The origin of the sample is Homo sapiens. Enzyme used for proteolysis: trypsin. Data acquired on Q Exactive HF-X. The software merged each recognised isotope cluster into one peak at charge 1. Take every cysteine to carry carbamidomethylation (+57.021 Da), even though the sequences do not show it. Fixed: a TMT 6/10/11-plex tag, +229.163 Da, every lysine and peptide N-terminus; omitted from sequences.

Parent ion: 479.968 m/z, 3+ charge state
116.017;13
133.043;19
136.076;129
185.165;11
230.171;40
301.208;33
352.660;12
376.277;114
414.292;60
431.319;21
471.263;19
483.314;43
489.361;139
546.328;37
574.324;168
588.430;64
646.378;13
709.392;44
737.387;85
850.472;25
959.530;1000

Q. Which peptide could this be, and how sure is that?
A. ALCYLVLK [almost certain, 99%]

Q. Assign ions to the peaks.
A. 133.043 = imm C(cam) | 136.076 = imm Y | 230.171 = whole tag | 301.208 = b1+ | 376.277 = y1+ | 414.292 = b2+ | 489.361 = y2+ | 546.328 = a3+ | 574.324 = b3+ | 588.430 = y3+ | 709.392 = a4+ | 737.387 = b4+ | 850.472 = b5+

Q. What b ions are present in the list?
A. b1, b2, b3, b4 and b5.

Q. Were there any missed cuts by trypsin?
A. None present.

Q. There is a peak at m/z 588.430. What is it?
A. m/z 588.430 corresponds to y3+, i.e. the last 3 residues (VLK), charge 1+.

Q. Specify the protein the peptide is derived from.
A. Mitochondrial import receptor subunit TOM34 (TOMM34, Q15785), residues 234 to 241.